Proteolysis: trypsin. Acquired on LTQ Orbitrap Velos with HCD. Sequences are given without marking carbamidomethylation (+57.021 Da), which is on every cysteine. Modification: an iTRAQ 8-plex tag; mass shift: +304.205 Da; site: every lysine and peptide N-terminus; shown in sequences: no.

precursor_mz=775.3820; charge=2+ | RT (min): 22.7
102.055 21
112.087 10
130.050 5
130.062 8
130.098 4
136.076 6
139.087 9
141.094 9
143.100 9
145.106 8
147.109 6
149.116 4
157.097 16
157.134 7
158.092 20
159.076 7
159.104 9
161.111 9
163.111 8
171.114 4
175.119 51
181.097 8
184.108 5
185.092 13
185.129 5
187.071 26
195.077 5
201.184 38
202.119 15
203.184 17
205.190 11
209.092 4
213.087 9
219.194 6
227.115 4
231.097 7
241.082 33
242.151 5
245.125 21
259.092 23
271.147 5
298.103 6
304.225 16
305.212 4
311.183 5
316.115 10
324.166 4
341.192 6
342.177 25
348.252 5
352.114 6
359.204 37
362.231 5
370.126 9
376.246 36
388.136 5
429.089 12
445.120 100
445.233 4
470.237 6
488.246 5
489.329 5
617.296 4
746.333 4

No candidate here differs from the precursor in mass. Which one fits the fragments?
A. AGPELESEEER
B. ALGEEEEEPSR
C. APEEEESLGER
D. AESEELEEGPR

The answer is ALGEEEEEPSR, option B. For the b and y ions, the match counts are 2 for A, 5 for B, 2 for C and 2 for D.

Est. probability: 99%
Ion assignments: 175.119 [y1] | 359.204 [y3] | 376.246 [b1] | 342.177 [y3-NH3] | 245.125 [y2-NH3] | 102.055 [imm. E] | 158.092 [y1-NH3] | 316.115 [internal-GEE] | 112.087 [imm. R-NH3] | 370.126 [internal-EEE-H2O] | 341.192 [y3-H2O] | 298.103 [internal-GEE-H2O] | 470.237 [y4-H2O] | 488.246 [y4] | 348.252 [a1] | 388.136 [internal-EEE] | 305.212 [tag ion] | 746.333 [y6]